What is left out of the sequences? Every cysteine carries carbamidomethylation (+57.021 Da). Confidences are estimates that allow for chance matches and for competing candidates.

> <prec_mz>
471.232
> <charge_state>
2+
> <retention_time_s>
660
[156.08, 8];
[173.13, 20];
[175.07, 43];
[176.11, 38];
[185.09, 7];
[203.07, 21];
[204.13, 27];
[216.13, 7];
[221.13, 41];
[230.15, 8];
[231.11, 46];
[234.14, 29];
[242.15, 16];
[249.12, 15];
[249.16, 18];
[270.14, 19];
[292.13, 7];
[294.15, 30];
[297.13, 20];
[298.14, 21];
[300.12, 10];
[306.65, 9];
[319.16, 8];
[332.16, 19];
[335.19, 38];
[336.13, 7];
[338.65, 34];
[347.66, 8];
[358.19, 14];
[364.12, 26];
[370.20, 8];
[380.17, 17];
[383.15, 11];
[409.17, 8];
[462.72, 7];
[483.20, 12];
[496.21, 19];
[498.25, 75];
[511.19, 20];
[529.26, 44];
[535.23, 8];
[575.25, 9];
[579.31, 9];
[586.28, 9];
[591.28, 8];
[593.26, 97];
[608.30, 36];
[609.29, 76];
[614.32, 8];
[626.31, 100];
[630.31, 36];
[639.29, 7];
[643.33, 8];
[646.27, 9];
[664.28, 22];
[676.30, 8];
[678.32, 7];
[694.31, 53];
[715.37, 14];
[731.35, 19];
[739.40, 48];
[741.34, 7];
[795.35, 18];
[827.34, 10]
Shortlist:
1) DSIQYTSK (very strong, 99%)
Elemental formula: C40H64N10O16
Theoretical neutral mass: 940.4502 Da
Matched intensity: 36%
Species: Saccharomyces cerevisiae
Marked peaks: y5 (626.31); y5-NH3 (609.29); y4 (498.25); y6 (739.40); a2 (175.07); y3 (335.19); y5-H2O (608.30); y2 (234.14); b3-H2O (298.14); b2 (203.07); b7 (795.35); y6^2 (370.20); y2-H2O (216.13); parent-NH3^2 (462.72)

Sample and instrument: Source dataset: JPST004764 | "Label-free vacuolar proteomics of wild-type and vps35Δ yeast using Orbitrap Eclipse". Species: Saccharomyces cerevisiae. Vacuole isolation from stationary-phase cells; digestion with the Preomics iST kit; label-free DDA on an Orbitrap Eclipse with FAIMS (-45/-65 V); Proteome Discoverer search against UniProt yeast, 1% FDR. Digested with trypsin. The instrument in this experiment was Orbitrap Eclipse; ions were fragmented by HCD.